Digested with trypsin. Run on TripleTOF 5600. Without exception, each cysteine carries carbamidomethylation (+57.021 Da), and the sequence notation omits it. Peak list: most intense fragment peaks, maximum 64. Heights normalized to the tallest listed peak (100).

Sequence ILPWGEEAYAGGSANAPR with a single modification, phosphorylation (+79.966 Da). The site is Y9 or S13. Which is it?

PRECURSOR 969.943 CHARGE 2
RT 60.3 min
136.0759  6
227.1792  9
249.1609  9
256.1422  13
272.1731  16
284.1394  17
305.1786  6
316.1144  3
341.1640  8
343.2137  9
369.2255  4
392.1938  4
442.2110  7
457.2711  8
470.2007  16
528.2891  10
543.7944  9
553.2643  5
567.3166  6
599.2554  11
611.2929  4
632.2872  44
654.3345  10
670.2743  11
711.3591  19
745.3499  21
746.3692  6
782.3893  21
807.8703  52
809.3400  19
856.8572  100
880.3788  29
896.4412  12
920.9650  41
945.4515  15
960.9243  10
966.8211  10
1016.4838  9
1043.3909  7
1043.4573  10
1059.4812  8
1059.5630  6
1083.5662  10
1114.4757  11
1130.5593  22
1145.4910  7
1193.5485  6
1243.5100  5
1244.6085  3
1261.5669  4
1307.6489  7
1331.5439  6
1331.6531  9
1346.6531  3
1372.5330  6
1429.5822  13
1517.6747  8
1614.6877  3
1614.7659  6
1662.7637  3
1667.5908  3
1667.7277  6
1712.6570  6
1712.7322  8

Localized to S13: ILPWGEEAYAGGS(ph)ANAPR. The modification must be on S13, not on Y9, to fit y_8 at 809.3400, y_9 at 880.3788 and b_10 at 1130.5593.

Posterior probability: 0.99
Fragment ions: 272.17 [y_2 +PR]; 343.21 [y_3 +A]; 528.29 [y_5 +AN]; 809.34 [y_8 +GGS(ph)]; 880.38 [y_9 +A]; 1043.46 [y_10 +Y]; 1114.48 [y_11 +A]; 1243.51 [y_12 +E]; 1372.53 [y_13 +E]; 1429.58 [y_14 +G]; 1712.73 [y_16 +PW]; 856.86 [y_16++]; 227.18 [b_2 +IL]; 896.44 [b_8]; 1130.56 [b_10 +YA]; 1244.61 [b_12 +GG]; 1667.73 [b_16]; 654.33 [y_7-H3PO4]; 711.36 [y_8-H3PO4]; 782.39 [y_9-H3PO4]; 945.45 [y_10-H3PO4]; 1016.48 [y_11-H3PO4]; 1517.67 [y_15-H3PO4]; 1614.77 [y_16-H3PO4]; 807.87 [y_16-H3PO4++]; 920.97 [precursor-H3PO4++]; 960.92 [precursor-H2O++]; 284.14 [PW internal]; 316.11 [GEE internal]; 341.16 [PWG internal]; 136.08 [immonium Y]